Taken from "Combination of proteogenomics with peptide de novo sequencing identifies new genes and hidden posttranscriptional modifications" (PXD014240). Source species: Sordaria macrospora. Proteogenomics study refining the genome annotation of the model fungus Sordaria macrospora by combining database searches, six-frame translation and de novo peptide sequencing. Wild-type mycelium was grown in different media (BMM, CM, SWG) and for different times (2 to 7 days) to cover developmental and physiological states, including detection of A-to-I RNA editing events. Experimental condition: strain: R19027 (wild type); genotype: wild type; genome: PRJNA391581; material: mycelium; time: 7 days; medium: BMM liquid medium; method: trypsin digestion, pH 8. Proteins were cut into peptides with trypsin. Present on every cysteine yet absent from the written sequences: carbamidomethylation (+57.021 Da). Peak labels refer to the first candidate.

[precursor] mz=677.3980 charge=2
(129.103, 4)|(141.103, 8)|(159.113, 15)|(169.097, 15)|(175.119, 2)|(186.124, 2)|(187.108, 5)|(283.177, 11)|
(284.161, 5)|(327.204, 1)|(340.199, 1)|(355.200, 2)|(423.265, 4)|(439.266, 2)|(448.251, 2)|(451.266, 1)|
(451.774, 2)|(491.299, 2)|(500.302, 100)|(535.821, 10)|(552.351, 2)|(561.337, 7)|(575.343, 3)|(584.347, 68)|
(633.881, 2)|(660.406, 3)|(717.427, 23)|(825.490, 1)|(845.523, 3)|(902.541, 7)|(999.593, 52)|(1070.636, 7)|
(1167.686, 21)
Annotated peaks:
mz,ion
175.119,y1+ +R
448.251,y4+ +TTA
561.337,y5+ +L
660.406,y6+ +V
717.427,y7+ +G
845.523,y8+ +K
423.265,y8++
902.541,y9+ +G
451.774,y9++
999.593,y10+ +P
500.302,y10++
1070.636,y11+ +A
535.821,y11++
1167.686,y12+ +P
584.347,y12++
633.881,y13++ +V
187.108,b2+ +SV
284.161,b3+ +P
355.200,b4+ +A
491.299,y10-H2O++
575.343,y12-H2O++
169.097,b2-H2O+
159.113,a2+
327.204,a4+
186.124,int(GK)
283.177,int(PGK)
340.199,int(PGKG)
439.266,int(PGKGV)
451.266,int(PAPGK)
552.351,int(PGKGVL)
Suggested sequence: SVPAPGKGVLTTAR (prob. 99%)
Mods: none | Calculated monoisotopic mass: 1352.7776 Da | Intensity explained: 97% | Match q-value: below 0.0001 | Source protein: Fatty acid synthase subunit alpha (SMACR_00841, A0A8S8ZM27) | Position in protein: 942-955 | Taxon: Sordaria macrospora | Observed mass: 1352.781 Da | Order not fixed by the main ion series: T11-A13